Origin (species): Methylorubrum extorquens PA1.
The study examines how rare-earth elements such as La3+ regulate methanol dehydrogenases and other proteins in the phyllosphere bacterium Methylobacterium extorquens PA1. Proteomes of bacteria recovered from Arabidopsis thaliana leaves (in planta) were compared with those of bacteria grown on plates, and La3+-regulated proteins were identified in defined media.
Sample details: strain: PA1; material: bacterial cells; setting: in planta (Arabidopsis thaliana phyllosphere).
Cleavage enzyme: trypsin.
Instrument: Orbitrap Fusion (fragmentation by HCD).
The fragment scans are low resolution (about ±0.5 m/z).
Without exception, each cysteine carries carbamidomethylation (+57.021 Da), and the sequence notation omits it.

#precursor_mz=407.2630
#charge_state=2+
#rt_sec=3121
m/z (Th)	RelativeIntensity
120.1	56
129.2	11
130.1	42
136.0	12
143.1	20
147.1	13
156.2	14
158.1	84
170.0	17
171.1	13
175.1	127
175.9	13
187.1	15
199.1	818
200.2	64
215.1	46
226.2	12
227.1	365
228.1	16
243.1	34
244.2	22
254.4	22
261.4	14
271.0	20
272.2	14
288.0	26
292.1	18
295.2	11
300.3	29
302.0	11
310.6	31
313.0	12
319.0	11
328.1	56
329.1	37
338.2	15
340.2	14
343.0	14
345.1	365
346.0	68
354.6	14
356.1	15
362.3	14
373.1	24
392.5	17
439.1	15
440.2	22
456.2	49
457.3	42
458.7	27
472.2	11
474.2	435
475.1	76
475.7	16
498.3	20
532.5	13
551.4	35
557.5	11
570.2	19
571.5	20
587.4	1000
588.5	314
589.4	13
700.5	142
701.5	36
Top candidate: LLIEGIR
Confidence in the match: low
Next best: LILEGLR - low
The I/L forms fit the peaks equally well.
Explained peaks, assuming the first:
| m/z | ion |
|---|---|
| 175.1 | y_1 |
| 288.0 | y_2 |
| 345.1 | y_3 |
| 474.2 | y_4 |
| 587.4 | y_5 |
| 700.5 | y_6 |
| 227.1 | b_2 |
| 158.1 | y_1-NH3 |
| 328.1 | y_3-NH3 |
| 456.2 | y_4-H2O |
| 199.1 | a_2 |
| 475.1 | y_4 M+1 |
| 588.5 | y_5 M+1 |
| 701.5 | y_6 M+1 |